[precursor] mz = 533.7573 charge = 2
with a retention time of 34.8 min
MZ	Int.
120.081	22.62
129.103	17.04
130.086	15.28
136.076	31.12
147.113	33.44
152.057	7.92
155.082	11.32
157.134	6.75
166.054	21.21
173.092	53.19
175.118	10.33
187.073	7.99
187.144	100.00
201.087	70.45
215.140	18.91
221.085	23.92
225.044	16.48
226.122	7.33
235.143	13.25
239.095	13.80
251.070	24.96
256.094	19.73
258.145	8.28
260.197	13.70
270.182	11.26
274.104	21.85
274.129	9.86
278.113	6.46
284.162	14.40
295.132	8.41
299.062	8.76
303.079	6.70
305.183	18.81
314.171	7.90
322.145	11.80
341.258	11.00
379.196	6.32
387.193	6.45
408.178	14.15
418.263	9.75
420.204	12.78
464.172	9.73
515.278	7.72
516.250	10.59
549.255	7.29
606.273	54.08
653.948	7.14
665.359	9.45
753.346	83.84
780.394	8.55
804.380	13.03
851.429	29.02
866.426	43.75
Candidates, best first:
  AEIFGEDGTK, probability 99%
PTMs: none
Chemical formula: C46H71N11O18
Precursor error: +2.1 ppm
Matched intensity: 48%
Bonds covered: 7 of 9
From protein: Aminopeptidase (AO090102000639, Q2U9W4)
Residues: 62-71
Organism: Aspergillus oryzae
Neutral mass: 1065.500 Da
Interpreted peaks: 120.081 imm. F | 129.103 y1-H2O | 130.086 y1-NH3 | 147.113 y1 | 173.092 a2 | 187.073 GE internal | 201.087 b2 | 256.094 DGT-H2O internal | 274.104 DGT internal | 295.132 y6-NH3²⁺ | 305.183 y3 | 314.171 b3 | 420.204 y4 | 549.255 y5 | 606.273 y6 | 753.346 y7 | 866.426 y8

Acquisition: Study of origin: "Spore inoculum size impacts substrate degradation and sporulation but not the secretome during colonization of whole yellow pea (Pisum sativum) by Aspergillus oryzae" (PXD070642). Species in the dataset: Lathyrus oleraceus and Aspergillus oryzae RIB40. The sample: material: aqueous extract of colonized pea; time: 7 days; medium: whole yellow pea (solid-state fermentation). Protease used: trypsin. These spectra were measured on Orbitrap Exploris 480.